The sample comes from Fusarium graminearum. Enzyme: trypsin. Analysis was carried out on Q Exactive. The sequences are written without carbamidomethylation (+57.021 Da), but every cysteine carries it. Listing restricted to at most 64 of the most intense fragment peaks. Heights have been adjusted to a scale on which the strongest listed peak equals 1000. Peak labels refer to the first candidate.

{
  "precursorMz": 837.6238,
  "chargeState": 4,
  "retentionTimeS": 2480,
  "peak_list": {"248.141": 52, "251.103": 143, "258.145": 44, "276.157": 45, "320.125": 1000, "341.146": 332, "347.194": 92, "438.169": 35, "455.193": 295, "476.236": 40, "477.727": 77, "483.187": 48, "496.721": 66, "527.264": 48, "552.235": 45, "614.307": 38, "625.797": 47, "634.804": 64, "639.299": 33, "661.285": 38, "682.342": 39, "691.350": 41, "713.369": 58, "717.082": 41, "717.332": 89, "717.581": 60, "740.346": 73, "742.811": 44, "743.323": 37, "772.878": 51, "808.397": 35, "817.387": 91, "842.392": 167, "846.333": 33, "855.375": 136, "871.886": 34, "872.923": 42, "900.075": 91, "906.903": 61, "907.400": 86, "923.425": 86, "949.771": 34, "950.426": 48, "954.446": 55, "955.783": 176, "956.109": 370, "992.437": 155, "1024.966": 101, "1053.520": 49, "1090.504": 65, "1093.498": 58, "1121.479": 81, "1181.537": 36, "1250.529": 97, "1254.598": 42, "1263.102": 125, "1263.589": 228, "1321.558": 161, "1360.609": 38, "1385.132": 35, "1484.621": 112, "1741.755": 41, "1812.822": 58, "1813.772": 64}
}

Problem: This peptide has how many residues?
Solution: Peptide length = 30 residues.

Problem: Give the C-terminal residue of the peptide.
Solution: It is lysine (K).

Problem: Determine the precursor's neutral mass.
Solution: (m/z − 1.00728) × 4 = 3346.466 Da.

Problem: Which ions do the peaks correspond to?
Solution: 258.145 = y2-H2O; 276.157 = y2; 320.125 = b3; 341.146 = internal-PAGD; 347.194 = y3; 455.193 = a4; 476.236 = y4; 483.187 = b4; 496.721 = y8++; 552.235 = y9-H2O++; 614.307 = internal-PELHH; 639.299 = y5; 661.285 = y11++; 740.346 = y6; 742.811 = y12++; 842.392 = y22+++; 855.375 = y7; 906.903 = y16++; 907.400 = y16++ iso1; 923.425 = y25+++; 955.783 = y26+++; 956.109 = y26+++ iso1; 992.437 = y8; 1024.966 = y18++; 1093.498 = y19++; 1121.479 = y9; 1250.529 = y10; 1321.558 = y11; 1484.621 = y12; 1741.755 = y15

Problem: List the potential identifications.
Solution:
1. FGDYPAGDPELHHVAGSLYAEEHDTYEAEK (prob. 0.99)

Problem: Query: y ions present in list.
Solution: y2, y3, y4, y5, y6, y7, y8, y9, y10, y11, y12, y15, y16, y18, y19, y22, y25 and y26.

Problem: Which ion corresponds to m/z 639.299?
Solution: The peak at m/z 639.299 belongs to y5, i.e. the last 5 residues (YEAEK), charge 1+.